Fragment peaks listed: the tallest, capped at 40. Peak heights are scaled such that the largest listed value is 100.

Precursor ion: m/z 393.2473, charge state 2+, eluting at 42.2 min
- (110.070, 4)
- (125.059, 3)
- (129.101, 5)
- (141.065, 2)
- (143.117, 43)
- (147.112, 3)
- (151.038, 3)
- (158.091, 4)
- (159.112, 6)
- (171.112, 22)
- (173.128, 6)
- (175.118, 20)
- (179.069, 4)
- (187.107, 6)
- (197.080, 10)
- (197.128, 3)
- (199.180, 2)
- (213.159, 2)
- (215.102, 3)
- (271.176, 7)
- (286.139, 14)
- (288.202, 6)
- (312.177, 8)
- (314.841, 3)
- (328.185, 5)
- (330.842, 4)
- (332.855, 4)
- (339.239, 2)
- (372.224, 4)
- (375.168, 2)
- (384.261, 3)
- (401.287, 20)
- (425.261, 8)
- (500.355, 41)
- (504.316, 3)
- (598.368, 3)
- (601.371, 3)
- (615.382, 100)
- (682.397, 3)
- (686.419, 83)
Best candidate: VADVLIR
Assignment confidence: 98%
Elemental formula: C35H64N10O10
Theoretical neutral mass: 784.4807 Da
Error: -0.8 ppm
Matched intensity: 80%
Bonds covered: 6 of 6
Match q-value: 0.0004
Annotation: [(175.118, "y1"), (288.202, "y2"), (401.287, "y3"), (500.355, "y4"), (615.382, "y5"), (686.419, "y6"), (171.112, "b2"), (286.139, "b3"), (158.091, "y1-NH3"), (271.176, "y2-NH3"), (384.261, "y3-NH3"), (143.117, "a2"), (187.107, "int(DV-CO)"), (213.159, "int(VL)"), (215.102, "int(DV)"), (328.185, "int(DVL)")]

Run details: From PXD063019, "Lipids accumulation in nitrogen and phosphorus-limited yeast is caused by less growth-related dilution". The study covers Yarrowia lipolytica and Rhodotorula toruloides. Experimental condition: strain: IFO0880; material: cells; method: label-free data-dependent acquisition, Orbitrap Fusion Lumos. Proteolysis: trypsin. How were the ions fragmented? By HCD.